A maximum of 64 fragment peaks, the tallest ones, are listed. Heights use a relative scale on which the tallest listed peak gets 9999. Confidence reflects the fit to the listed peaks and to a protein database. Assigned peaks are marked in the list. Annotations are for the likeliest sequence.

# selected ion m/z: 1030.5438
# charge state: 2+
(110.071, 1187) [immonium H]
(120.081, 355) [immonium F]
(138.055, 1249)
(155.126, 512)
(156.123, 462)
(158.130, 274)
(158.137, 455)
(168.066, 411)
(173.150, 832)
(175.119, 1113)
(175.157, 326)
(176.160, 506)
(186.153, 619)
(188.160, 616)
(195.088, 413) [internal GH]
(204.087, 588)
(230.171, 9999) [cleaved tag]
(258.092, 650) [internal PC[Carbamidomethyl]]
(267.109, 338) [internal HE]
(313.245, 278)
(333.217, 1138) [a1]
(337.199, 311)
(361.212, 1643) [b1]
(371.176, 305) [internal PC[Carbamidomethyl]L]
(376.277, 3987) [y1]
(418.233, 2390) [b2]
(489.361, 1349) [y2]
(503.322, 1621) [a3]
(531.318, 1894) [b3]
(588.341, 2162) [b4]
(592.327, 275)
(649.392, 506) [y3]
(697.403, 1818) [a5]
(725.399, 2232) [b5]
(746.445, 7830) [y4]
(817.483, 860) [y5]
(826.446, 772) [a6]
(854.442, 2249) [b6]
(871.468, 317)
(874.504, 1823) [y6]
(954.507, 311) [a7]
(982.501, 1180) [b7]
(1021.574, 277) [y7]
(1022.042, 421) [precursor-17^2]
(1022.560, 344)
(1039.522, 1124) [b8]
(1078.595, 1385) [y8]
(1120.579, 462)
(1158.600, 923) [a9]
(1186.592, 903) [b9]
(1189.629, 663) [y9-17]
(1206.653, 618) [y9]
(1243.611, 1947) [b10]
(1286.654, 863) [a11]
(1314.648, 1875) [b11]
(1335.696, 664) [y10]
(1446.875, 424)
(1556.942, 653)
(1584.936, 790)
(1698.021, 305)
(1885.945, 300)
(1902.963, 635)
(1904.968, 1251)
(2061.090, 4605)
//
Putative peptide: [TMT6plex]-MGLGHEQGFGAPC[Carbamidomethyl]LK[TMT6plex]
Chance of being right: 0.99
Alternative assignments: n/a
Bond coverage: 14 of 14
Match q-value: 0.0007
Organism: Homo sapiens

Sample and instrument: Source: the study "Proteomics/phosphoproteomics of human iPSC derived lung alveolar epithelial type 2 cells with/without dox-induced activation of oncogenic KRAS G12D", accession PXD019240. Source species: Homo sapiens. The digest was prepared with trypsin. Mass spectrometer: Q Exactive HF-X. Note that fragments of known charge are reported as if singly charged.